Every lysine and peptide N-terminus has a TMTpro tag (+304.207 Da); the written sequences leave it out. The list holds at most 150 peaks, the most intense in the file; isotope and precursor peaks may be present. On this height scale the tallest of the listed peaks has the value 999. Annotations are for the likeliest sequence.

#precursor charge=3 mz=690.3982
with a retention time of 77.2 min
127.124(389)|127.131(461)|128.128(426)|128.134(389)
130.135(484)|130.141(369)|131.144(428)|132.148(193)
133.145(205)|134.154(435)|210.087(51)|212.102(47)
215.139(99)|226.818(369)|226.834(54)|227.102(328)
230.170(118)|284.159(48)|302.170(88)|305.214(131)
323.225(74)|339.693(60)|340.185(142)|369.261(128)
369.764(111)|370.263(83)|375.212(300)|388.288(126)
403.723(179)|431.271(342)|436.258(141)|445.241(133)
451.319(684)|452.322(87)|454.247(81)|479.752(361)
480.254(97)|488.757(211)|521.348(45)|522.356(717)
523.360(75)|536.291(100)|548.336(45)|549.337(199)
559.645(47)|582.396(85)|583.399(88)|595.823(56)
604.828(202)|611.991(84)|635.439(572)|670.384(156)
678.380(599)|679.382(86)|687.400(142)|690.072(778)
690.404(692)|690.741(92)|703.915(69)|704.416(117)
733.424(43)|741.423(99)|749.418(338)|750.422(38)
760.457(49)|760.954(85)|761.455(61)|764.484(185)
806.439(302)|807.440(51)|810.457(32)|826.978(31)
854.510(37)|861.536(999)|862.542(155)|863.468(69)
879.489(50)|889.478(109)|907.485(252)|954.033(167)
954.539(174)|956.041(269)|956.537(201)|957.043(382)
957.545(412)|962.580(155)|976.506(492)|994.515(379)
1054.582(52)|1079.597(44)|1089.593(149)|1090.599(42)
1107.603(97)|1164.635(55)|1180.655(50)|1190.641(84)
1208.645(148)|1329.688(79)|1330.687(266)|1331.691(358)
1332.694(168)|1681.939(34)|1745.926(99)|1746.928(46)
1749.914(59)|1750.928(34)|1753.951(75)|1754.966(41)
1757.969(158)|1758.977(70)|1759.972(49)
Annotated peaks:
127.124 → tag reporter
127.131 → tag reporter
128.128 → tag reporter
128.134 → tag reporter
130.135 → tag reporter
130.141 → tag reporter
131.144 → tag reporter
132.148 → tag reporter
133.145 → tag reporter
134.154 → tag reporter
215.139 → internal IT
227.102 → internal PE
284.159 → internal TSI-H2O
302.170 → internal TSI
305.214 → intact tag
340.185 → internal PEL
431.271 → y5++
436.258 → b1
451.319 → y1
452.322 → y1 isotope
521.348 → a2
522.356 → y2
523.360 → y2 isotope
549.337 → b2
635.439 → y3
678.380 → b3
679.382 → b3 isotope
687.400 → y11-H2O++
749.418 → b4
750.422 → b4 isotope
764.484 → y4
806.439 → b5
807.440 → b5 isotope
861.536 → y5
862.542 → y5 isotope
879.489 → a6
889.478 → b6-H2O
907.485 → b6
962.580 → y6
976.506 → b7-H2O
994.515 → b7
1089.593 → b8-H2O
1090.599 → b8-H2O isotope
1107.603 → b8
1180.655 → a9
1190.641 → b9-H2O
1208.645 → b9
Suggested sequence: MLEAGTSITPELAK
Assignment confidence: confident
Modifications: only the fixed ones | Calculated mass: 2068.1735 Da | Matched intensity: 58% | Backbone bonds with an ion: 13 of 13 | Source protein: Putative Ni,Fe-hydrogenase I cytochrome b subunit (Bd1410, Q6MN52) | Location: 52-65 | Stretches of unproven order: none

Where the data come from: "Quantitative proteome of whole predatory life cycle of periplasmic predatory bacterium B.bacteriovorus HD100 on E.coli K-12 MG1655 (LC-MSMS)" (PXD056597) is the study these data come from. This one is from Bdellovibrio bacteriovorus HD100. Conditions of this sample: strain: HD100 and K-12 MG1655; material: cell pellet; genotype: wild type; medium: Ca/HEPES buffer. Digestion was done with trypsin. Spectra from Orbitrap Fusion Lumos.